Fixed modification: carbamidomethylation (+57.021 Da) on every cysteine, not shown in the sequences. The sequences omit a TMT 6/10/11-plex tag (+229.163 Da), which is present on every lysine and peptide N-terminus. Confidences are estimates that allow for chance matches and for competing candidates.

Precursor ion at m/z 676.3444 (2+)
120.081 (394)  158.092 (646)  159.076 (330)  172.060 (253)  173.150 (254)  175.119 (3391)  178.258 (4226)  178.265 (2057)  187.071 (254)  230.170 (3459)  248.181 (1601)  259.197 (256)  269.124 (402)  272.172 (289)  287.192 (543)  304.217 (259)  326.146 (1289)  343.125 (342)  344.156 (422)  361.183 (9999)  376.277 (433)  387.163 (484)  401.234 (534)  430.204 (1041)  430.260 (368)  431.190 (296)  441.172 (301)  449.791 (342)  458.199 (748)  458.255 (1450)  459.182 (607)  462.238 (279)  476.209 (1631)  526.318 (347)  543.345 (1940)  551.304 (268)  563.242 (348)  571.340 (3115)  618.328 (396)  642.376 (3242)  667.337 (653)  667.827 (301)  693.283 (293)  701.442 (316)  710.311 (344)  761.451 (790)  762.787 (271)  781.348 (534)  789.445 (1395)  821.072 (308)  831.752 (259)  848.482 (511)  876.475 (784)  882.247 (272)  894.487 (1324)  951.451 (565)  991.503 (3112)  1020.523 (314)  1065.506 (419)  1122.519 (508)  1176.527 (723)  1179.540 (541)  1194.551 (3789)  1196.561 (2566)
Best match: GNGIAFSN(deam)GER
Conf.: 99%
Molecular formula: C54[13C]4H91N16[15N]O20 | Share of listed intensity explained: 62% | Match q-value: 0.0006 | Observed mass: 1350.674 Da
Peak assignments: y3 361.183; whole tag 230.170; y1 175.119; b5 642.376; b4 571.340; b8 991.503; a4 543.345; y4 476.209; b3 458.255; b6 789.445; a6 761.451; b7 876.475; y4-H2O 458.199; precursor-H2O++ 667.337; y1-NH3 158.092; y4-NH3 459.182; y9 951.451; b1 287.192; b2 401.234; y7 781.348; a7 848.482; y3-NH3 344.156; F immonium 120.081; a3 430.260; y5 563.242; y6 710.311; GE-CO internal 159.076; precursor-NH3++ 667.827; y6-NH3 693.283; a1 259.197; GE internal 187.071

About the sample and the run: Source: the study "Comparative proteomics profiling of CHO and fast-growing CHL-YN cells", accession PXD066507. The material is from Cricetulus griseus. Sample conditions: tmt channels: CHO-K1-IgG cells, CHL-YN-IgG cells, lung tissue (triplicates); fraction: 23. The peptides result from digestion with trypsin. Spectra were acquired by HCD fragmentation; the instrument was Orbitrap Fusion Lumos.